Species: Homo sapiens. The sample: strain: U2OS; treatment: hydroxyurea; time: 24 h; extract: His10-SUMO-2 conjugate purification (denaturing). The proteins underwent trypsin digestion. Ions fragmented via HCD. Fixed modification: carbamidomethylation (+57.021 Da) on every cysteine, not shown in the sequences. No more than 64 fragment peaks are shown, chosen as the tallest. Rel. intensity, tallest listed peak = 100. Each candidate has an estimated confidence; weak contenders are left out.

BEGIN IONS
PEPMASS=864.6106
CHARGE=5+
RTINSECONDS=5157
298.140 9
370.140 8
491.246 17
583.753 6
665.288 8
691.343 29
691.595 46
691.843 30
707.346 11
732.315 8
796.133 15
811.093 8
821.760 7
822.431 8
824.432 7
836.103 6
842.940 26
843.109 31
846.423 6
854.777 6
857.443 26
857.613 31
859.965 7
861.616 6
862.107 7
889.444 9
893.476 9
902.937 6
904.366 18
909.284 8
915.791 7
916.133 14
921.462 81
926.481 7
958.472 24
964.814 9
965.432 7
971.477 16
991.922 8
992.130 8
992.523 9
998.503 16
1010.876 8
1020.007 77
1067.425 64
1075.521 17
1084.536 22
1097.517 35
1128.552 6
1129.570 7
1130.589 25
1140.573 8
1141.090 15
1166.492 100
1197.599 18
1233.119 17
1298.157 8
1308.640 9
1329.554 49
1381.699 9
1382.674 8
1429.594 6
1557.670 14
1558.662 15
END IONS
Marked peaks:
y5: 491.25
y14++: 846.42
y15++: 902.94
y16++: 971.48
y17++: 1020.01
y19++: 1140.57
y20++: 1197.60
y21++: 1233.12
y24++: 1381.70
y24+++: 921.46
b6: 732.32
b8: 904.37
b9: 1067.43
b10: 1166.49
b10++: 583.75
b11: 1329.55
b11++: 665.29
b13: 1557.67
y18-NH3++: 1075.52
internal EPA: 298.14
b13 M+1: 1558.66
Candidate peptides:
1) NSMYHVGDYVYVEPAEANLQPHIVCIERLWEDSAGEK 90%
Monoisotopic mass: 4318.0099 Da; Precursor mass error: +1.5 ppm; Intensity explained: 49%; Bonds covered: 14 of 36; Protein: Protein polybromo-1 (PBRM1, Q86U86); Taxon: Homo sapiens; Order not shown by the fragments: N1-V6, G7-D8, V12-E13, P14-E16, L19-Q20, V24-D32, S33-K37